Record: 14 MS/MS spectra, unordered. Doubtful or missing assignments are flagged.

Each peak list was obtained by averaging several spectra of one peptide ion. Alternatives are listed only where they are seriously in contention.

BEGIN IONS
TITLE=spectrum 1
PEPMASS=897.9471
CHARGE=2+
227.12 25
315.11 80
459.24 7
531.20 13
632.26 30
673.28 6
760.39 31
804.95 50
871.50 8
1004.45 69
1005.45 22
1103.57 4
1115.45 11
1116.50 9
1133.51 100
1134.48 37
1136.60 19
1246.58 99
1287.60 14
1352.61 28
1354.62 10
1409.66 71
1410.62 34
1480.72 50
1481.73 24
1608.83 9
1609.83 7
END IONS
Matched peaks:
b3: 315.11
b5-H2O: 531.20
y5: 632.26
y6: 760.39
y13++: 804.95
y7-H2O: 871.50
y8: 1004.45
y8 13C: 1005.45
y9-H2O: 1115.45
y9: 1133.51
y9 13C: 1134.48
y10: 1246.58
y11: 1409.66
y11 13C: 1410.62
y12: 1480.72
y12 13C: 1481.73
y13: 1608.83
y13 13C: 1609.83
Assignment: SVQAYLEDEKENITR
How sure: almost certain
Alternative assignments: none

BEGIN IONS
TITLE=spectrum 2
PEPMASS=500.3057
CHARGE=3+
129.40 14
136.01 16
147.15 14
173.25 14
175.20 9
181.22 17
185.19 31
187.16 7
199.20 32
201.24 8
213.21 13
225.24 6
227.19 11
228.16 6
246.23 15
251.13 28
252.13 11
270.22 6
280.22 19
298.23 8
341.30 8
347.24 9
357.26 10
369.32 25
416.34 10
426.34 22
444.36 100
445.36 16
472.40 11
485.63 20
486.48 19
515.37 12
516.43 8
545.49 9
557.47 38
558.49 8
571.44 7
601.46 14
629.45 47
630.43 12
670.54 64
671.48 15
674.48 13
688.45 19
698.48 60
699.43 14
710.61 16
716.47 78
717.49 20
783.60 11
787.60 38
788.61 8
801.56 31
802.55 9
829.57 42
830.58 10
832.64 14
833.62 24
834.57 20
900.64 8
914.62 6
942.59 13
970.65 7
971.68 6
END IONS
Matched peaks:
y1: 147.15
b3++: 185.19
y2: 246.23
b2: 270.22
a3: 341.30
y3: 347.24
b3: 369.32
y4-H2O: 426.34
y4: 444.36
y4 13C: 445.36
y5: 557.47
y5 13C: 558.49
a5: 601.46
b5: 629.45
b5 13C: 630.43
y6: 670.54
y6 13C: 671.48
b6-H2O: 698.48
b6-H2O 13C: 699.43
b6: 716.47
b6 13C: 717.49
y7: 783.60
b7: 829.57
b7 13C: 830.58
a8: 914.62
b8: 942.59
Assignment: RIVMESIIIPTVK
How sure: almost certain
Alternative assignments: none

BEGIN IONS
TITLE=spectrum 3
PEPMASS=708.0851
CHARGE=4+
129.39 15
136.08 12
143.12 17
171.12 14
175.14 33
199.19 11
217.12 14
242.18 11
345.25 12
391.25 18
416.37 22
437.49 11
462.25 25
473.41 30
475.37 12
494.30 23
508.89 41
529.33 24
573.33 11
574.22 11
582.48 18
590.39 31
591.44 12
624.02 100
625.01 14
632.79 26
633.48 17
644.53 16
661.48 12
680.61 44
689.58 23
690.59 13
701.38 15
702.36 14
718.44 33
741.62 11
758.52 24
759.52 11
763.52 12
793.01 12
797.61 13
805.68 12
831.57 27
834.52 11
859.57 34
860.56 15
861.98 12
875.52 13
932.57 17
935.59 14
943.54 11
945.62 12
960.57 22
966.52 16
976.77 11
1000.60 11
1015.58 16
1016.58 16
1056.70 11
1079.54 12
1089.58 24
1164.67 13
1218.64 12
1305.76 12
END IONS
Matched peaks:
y1: 175.14
b2-NH3: 199.19
y3: 391.25
y4: 462.25
b9++: 473.41
b10++: 508.89
b11++: 582.48
y5: 590.39
y5 13C: 591.44
b12-H2O++ or b17+++: 624.02
b12++: 632.79
b13-H2O++: 680.61
b13++: 689.58
y6-NH3: 701.38
y6: 718.44
b15-H2O++: 797.61
y7: 831.57
b16-H2O++: 861.98
b17++: 935.59
b9: 945.62
y8: 960.57
b19++: 1056.70
y9: 1089.58
y10: 1218.64
y11: 1305.76
Assignment: SQHHQQGAAAFTIFSEEELQQATDR
How sure: almost certain
Alternative assignments: none

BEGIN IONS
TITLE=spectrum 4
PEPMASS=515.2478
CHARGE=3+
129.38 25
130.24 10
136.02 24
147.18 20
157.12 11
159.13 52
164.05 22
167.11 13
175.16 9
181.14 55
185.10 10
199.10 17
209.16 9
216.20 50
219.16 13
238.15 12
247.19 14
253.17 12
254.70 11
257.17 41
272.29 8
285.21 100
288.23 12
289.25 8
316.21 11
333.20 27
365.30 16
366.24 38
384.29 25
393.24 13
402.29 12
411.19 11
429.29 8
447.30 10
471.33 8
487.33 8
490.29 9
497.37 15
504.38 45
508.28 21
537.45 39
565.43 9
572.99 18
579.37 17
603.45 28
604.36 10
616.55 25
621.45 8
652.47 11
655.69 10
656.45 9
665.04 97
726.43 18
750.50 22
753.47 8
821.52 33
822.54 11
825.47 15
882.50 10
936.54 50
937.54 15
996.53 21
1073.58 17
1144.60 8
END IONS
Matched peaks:
y1: 147.18
imm. W: 159.13
b2: 216.20
a3: 285.21
y2-NH3: 316.21
y2: 333.20
y3-H2O: 429.29
y3: 447.30
b5 or b9++: 471.33
y4-NH3: 487.33
y4: 504.38
y9++: 537.45
y10++: 572.99
y5: 603.45
y5 13C: 604.36
y11++: 616.55
y12++: 665.04
y6: 750.50
y7: 821.52
y7 13C: 822.54
y8: 936.54
y8 13C: 937.54
y9: 1073.58
y10: 1144.60
Assignment: SQPSAHDAFVGNWK
How sure: almost certain
Alternative assignments: none

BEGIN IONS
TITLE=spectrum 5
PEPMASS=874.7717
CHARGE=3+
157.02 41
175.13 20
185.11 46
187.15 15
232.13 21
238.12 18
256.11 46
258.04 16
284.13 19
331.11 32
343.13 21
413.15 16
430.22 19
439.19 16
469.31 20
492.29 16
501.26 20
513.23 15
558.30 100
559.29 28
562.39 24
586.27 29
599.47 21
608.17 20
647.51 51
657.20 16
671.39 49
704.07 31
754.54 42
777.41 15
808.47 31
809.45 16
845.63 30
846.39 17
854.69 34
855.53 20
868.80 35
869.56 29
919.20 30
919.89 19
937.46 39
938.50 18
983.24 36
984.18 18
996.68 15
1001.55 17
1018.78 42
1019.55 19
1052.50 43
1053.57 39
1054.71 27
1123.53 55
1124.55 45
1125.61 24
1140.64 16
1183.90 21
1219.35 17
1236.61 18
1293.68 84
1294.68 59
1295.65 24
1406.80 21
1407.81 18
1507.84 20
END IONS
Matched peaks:
a2 or y1-H2O: 157.02
y1: 175.13
b2: 185.11
y2: 232.13
b3-H2O: 238.12
b3: 256.11
y3: 331.11
b4: 343.13
y4: 430.22
b5-H2O: 439.19
y9++: 469.31
y5: 501.26
y6: 558.30
y6 13C: 559.29
y11++: 562.39
b6: 586.27
y13++: 647.51
b7: 657.20
y7: 671.39
y14++: 704.07
y15++: 754.54
y8: 808.47
y8 13C: 809.45
y17++: 854.69
p-H2O+++: 868.80
y18++: 919.20
y9: 937.46
y9 13C: 938.50
y19++: 983.24
y20++: 1018.78
y10: 1052.50
y11: 1123.53
y11 13C: 1124.55
y22++: 1140.64
y23++: 1183.90
y12: 1236.61
y13: 1293.68
y13 13C: 1294.68
y14: 1406.80
y14 13C: 1407.81
y15: 1507.84
Assignment: SPASNEAQ(+0.98)ESLTIGIADEHIGAVVGR
How sure: almost certain
Alternative assignments: none

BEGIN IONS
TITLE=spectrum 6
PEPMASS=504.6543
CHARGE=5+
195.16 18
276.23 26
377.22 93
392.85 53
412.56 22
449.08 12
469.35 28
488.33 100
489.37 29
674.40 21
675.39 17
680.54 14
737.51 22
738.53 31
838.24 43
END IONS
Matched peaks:
y2: 276.23
y3: 377.22
b7++: 392.85
b8++: 449.08
y4-NH3: 488.33
y4-NH3 13C: 489.37
y11-H2O++: 674.40
y13-H2O++: 738.53
b15++: 838.24
Assignment: SHAYTHSLEAGHHVFINLQTEK
How sure: about even
Alternative assignments: none

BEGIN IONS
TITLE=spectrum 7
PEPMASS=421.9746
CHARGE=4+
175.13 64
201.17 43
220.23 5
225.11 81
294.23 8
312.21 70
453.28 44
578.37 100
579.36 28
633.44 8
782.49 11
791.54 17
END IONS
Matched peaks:
y1: 175.13
b2: 225.11
y2-H2O: 294.23
y2: 312.21
b4: 453.28
y4: 578.37
y4 13C: 579.36
b7: 782.49
Assignment: SHDITDLILVHEHR
How sure: highly likely
Alternative assignments: none

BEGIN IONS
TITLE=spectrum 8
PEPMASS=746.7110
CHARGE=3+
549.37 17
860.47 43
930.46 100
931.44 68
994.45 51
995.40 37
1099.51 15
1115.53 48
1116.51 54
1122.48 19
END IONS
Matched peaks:
y8: 860.47
y9: 931.44
b10: 994.45
b10 13C: 995.40
y11-NH3: 1099.51
y11: 1116.51
b11: 1122.48
Assignment: VM(+15.99)IHQPSGGAQGQATDIAIQ(+0.98)AK
How sure: about even
Alternative assignments: VM(+15.99)IHQPSGGAQGQ(+0.98)ATDIAIQAK [less likely]

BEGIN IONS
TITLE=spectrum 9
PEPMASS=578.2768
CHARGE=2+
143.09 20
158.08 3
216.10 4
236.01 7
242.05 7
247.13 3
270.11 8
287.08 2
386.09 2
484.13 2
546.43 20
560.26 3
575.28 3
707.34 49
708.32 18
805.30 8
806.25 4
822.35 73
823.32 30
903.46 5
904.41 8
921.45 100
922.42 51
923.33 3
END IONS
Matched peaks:
y1-NH3: 158.08
y5-H2O: 575.28
y6: 707.34
y6 13C: 708.32
y7-NH3: 805.30
y7-NH3 13C: 806.25
y7: 822.35
y7 13C: 823.32
y8-H2O: 903.46
y8-NH3: 904.41
y8: 921.45
y8 13C: 922.42
Assignment: SM(+15.99)VDNTVFAR
How sure: highly likely
Alternative assignments: none

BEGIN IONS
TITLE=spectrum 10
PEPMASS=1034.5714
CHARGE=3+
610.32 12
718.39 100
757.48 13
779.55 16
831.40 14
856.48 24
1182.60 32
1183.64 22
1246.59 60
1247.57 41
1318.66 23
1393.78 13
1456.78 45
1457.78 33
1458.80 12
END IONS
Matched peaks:
y6: 718.39
y14++: 779.55
y7: 831.40
b8: 856.48
y11: 1246.59
y11 13C: 1247.57
b12: 1318.66
y13: 1456.78
y13 13C: 1457.78
Assignment: VFKPDGVILFSDILTPLPGM(+15.99)NIPFDIVK
How sure: highly likely
Alternative assignments: none
Organism: Zea mays

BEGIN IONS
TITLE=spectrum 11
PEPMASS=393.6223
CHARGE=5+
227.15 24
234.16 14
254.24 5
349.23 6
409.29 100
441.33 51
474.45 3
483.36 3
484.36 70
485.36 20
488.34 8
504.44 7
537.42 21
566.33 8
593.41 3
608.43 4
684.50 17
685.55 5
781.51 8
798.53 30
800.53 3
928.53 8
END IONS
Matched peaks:
y3: 409.29
b4: 441.33
y4: 537.42
b6-NH3: 608.43
y5: 684.50
y5 13C: 685.55
y6-NH3: 781.51
y6: 798.53
Assignment: RVGQAITTLPENFKPHR
How sure: highly likely
Alternative assignments: none

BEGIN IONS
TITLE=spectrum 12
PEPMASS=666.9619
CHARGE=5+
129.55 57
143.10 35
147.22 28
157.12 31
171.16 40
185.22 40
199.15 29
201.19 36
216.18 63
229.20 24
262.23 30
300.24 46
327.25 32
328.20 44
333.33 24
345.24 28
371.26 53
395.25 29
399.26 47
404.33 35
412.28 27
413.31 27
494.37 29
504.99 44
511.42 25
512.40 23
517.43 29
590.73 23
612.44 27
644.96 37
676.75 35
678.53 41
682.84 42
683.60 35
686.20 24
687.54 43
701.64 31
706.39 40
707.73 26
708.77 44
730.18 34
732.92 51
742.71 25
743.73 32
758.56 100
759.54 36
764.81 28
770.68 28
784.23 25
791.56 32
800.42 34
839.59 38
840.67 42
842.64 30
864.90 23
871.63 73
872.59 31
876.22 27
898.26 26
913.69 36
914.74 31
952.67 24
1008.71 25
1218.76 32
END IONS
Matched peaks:
y1: 147.22
b2-NH3: 199.15
b2: 216.18
y2: 262.23
b3-H2O: 327.25
b3-NH3: 328.20
y3: 333.33
b3: 345.24
b4-NH3: 399.26
y4: 404.33
y10++: 504.99
b5-H2O: 511.42
y5: 517.43
y17+++: 590.73
y7: 687.54
y22+++: 732.92
y8: 758.56
y8 13C: 759.54
y23+++: 770.68
y9: 871.63
y9 13C: 872.59
y18++: 913.69
y10: 1008.71
y12: 1218.76
Assignment: TNEAIVGAHEIAVEAGHAQLTPLHLAAVLAADK
How sure: almost certain
Alternative assignments: none

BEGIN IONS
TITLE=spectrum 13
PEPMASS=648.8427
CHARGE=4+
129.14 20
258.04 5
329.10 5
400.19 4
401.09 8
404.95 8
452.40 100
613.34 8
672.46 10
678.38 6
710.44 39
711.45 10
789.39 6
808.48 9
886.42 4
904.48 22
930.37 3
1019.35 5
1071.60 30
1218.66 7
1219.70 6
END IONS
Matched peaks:
y1-H2O: 129.14
y3: 400.19
y8++: 452.40
y7-NH3: 789.39
y8-NH3: 886.42
b8-H2O: 930.37
b9: 1019.35
y10: 1071.60
y11: 1218.66
y11 13C: 1219.70
Assignment: TIEEC(+57.02)EADAVAGKFPAPPPLVRPK
How sure: about even
Alternative assignments: none

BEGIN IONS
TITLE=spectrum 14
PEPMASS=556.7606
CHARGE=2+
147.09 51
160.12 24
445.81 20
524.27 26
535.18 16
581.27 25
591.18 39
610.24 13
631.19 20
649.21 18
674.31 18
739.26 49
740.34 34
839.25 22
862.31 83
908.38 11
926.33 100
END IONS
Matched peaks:
y1: 147.09
y5: 591.18
y7: 839.25
y8-H2O: 908.38
y8: 926.33
Assignment: SVSTM(+15.99)DTDIK
How sure: highly likely
Alternative assignments: none

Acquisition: This one is from Zea mays. The fragmentation method was HCD. Fragment m/z values are accurate only to about 0.5.